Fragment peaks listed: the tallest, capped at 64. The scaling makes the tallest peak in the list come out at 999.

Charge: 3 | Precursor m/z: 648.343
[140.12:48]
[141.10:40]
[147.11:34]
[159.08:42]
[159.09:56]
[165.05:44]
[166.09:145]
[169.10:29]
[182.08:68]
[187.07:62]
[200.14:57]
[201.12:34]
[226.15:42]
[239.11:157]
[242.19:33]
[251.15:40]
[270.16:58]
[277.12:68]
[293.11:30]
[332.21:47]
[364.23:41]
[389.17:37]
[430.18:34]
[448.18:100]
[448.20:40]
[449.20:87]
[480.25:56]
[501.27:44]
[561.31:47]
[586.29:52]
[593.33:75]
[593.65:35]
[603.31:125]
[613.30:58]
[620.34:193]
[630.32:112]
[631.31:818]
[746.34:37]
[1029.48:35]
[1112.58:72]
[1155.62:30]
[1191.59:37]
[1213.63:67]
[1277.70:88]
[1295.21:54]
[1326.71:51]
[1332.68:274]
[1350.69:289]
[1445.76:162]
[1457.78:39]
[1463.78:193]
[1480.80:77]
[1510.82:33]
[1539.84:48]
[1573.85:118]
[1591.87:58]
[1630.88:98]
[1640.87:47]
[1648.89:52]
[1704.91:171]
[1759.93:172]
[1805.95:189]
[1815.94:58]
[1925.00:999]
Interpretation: HTGSWIGLRNLDLKGEF
Confidence in the match: high, 90%
Not ruled out: none in contention
Elemental formula: C88H135N25O25
Theoretical neutral mass: 1942.0061 Da
Explained intensity: 35%
Bond coverage: 7 of 16
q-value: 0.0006
Residues the ladder does not order: G3-D12
Peak assignments:
W immonium: 159.09
y1: 166.09
b2: 239.11
y2-H2O: 277.12
y4: 480.25
y5: 593.33
b12-H2O: 1332.68
b12: 1350.69
b13-H2O: 1445.76
b13: 1463.78
b14-H2O: 1573.85
b14: 1591.87
b15-H2O: 1630.88
b15: 1648.89
y15: 1704.91
b16-H2O: 1759.93
y16: 1805.95

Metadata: Species listed for the study: Homo sapiens and Human immunodeficiency virus 1. Sample details: strain: CD4.221-C*12:02; material: B lymphoblastoid cells; treatment: HIV-1 NL4-3 PolV472A infection; genotype: virus Pol V472A mutant; time: 3 days post infection; extract: HLA class I peptides (W6/32 immunoprecipitation); fraction: even fraction pool. Protease digestion: not performed. Instrument = Q Exactive HF.